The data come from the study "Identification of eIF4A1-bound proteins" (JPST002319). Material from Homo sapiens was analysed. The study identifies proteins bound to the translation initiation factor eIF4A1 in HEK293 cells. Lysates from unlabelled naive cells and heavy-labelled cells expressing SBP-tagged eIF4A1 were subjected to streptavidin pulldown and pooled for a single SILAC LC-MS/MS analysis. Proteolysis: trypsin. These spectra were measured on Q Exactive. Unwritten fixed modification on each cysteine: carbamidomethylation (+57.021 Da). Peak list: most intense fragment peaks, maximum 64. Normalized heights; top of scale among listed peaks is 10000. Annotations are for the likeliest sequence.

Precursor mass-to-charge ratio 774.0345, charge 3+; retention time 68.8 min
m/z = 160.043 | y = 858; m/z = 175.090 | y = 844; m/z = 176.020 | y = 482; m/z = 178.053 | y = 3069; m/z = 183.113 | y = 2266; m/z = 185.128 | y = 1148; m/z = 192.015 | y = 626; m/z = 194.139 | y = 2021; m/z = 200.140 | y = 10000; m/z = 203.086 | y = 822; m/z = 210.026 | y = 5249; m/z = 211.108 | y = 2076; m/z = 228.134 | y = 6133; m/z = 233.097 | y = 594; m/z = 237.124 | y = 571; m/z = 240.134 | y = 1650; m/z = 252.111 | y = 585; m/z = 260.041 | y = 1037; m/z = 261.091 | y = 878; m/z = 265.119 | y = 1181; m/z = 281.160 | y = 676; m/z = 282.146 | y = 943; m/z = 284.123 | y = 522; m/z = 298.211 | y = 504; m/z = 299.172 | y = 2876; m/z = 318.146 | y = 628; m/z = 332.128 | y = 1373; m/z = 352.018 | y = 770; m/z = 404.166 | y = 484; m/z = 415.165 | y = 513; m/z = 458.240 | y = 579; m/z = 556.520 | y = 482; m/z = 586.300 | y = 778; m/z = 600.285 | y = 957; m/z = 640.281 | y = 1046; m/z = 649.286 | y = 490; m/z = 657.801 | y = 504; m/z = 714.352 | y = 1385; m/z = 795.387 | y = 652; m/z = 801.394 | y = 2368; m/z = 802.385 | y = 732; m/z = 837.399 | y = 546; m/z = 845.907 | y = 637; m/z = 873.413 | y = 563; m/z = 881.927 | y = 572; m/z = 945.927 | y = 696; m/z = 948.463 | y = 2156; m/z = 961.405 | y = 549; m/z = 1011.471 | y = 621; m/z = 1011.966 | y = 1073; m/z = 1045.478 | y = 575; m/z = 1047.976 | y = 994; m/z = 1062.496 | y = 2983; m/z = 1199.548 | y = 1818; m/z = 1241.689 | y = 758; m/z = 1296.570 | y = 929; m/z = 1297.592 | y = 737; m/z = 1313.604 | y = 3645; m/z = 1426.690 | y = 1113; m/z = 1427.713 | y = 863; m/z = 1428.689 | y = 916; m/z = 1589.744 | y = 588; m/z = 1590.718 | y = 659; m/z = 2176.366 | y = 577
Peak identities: int AM-CO (175.090), y1+ (185.128), a2+ (200.140), int AM (203.086), b2-NH3+ (211.108), b2+ (228.134), int ME-CO (233.097), int TY-CO (237.124), int NH (252.111), int ME (261.091), int TY (265.119), b3-H2O+ (281.160), b3-NH3+ (282.146), y2+ (298.211), b3+ (299.172), int AME (332.128), y3+ (458.240), y4+ (586.300), y9++ (600.285), y5+ (714.352), y12++ (795.387), y6+ (801.394), y13-NH3++ (837.399), y13++ (845.907), y15++ (945.927), y7+ (948.463), y16++ (1011.471), y16++ 13C (1011.966), y8-NH3+ (1045.478), y8+ (1062.496), y9+ (1199.548), y10-NH3+ (1296.570), y10+ (1313.604), y11+ (1426.690), y12+ (1589.744)
Peptide: NLAMEATYINHNFSQQCLR(+10)
Confidence in the match: very strong, 99%
PTMs: a heavy SILAC label on R19
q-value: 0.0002
Protein: Eukaryotic translation initiation factor 3 subunit D (EIF3D, O15371)
Location: 311-329
Organism: Homo sapiens
Precursor neutral mass: 2319.082 Da
Order not shown by the fragments: N1-L2, E5-A6